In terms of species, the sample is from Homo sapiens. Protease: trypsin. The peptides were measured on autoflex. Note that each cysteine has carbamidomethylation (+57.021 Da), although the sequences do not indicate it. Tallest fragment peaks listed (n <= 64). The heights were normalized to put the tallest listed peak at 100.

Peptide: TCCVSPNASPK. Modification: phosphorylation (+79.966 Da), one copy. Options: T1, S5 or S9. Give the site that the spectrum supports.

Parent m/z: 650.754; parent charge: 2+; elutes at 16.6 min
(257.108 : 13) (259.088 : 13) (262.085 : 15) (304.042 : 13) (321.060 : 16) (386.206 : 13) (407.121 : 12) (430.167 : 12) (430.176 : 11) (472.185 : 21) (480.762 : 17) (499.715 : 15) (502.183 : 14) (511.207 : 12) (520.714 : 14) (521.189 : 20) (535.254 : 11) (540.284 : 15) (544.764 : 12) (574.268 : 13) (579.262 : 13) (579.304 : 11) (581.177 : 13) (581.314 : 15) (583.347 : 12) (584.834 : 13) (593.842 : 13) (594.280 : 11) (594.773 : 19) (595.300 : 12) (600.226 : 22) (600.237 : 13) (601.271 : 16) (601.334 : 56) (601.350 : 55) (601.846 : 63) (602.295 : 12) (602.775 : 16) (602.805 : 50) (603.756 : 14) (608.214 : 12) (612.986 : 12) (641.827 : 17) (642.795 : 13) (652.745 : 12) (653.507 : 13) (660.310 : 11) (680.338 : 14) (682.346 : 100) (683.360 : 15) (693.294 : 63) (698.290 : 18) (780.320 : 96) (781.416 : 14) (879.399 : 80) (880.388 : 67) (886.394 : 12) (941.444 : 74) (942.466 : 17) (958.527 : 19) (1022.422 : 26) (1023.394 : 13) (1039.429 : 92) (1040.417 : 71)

The ion evidence from b5 at 608.214 and y6 at 693.294 matches a modified S9 and not a modification on S5. A modification at S9 accounts for y7 at 780.320, y8 at 879.399 and y9 at 1039.429, whereas one at T1 does not. Localized to S9: TCCVSPNAS(+79.97)PK.

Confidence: 0.99
Fragment ions:
mz,ion
262.085,b2
511.207,y9-H2O++
521.189,b4
600.237,y10++
608.214,b5
682.346,y7-H3PO4
693.294,y6
780.320,y7
781.416,y8-H3PO4
879.399,y8
941.444,y9-H3PO4
1039.429,y9